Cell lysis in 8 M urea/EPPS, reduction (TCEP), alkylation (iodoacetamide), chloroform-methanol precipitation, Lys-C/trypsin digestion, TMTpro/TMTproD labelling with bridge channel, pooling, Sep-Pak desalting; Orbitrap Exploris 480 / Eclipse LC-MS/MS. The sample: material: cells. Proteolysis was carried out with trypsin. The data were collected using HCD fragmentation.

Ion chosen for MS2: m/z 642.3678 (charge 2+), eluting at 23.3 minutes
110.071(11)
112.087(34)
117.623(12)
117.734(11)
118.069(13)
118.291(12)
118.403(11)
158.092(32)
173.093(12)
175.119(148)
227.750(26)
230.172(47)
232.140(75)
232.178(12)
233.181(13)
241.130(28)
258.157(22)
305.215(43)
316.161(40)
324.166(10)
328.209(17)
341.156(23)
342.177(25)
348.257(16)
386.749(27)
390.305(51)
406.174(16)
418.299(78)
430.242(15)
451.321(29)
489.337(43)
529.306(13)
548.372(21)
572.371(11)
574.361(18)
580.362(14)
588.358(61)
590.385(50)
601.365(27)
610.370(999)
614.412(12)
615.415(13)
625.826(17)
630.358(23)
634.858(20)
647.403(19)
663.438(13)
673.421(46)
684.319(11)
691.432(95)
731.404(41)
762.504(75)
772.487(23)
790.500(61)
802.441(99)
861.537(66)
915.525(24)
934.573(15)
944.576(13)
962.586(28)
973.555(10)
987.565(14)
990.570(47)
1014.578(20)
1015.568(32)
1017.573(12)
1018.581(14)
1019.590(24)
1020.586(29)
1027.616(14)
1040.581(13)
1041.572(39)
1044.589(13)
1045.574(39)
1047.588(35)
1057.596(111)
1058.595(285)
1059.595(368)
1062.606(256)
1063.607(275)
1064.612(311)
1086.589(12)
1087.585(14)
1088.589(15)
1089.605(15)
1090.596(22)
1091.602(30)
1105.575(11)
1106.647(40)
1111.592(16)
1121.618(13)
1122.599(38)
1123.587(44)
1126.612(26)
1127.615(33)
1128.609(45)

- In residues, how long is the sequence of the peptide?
  A total of 9 residues.

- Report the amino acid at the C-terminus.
  R, that is, arginine.

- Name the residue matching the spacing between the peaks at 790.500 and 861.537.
  A difference of 71.037 is observed; it matches alanine (A), residue mass 71.037.

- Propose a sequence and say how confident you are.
  (tmtpro)-LATTVATM(ox)R 99%

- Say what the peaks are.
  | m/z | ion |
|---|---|
| 610.370 | parent-CH4SO++ |
| 175.119 | y1 |
| 802.441 | y8-CH4SO |
| 691.432 | b4 |
| 418.299 | b1 |
| 762.504 | a5 |
| 861.537 | b6 |
| 790.500 | b5 |
| 390.305 | a1 |
| 590.385 | b3 |
| 673.421 | b4-H2O |
| 305.215 | whole tag |
| 489.337 | b2 |
| 731.404 | y7-CH4SO |
| 112.087 | imm R-NH3 |
| 158.092 | y1-NH3 |
| 1091.602 | b8-H2O |
| 962.586 | b7 |
| 772.487 | b5-H2O |
| 630.358 | y6-CH4SO |
| 258.157 | y2-CH4SO |
| 406.174 | y3-NH3 |
| 430.242 | y4-CH4SO |
| 663.438 | a4 |
| 944.576 | b7-H2O |
| 529.306 | y5-CH4SO |
| 572.371 | b3-H2O |

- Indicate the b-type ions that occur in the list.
  b1, b2, b3, b4, b5, b6 and b7.

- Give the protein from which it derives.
  Conserved oligomeric Golgi complex subunit 7 (COG7, P83436), residues 758 to 766.

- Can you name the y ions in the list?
  y1.

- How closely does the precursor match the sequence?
  Referenced to the computed m/z of 642.3693, the error is -2.3 ppm.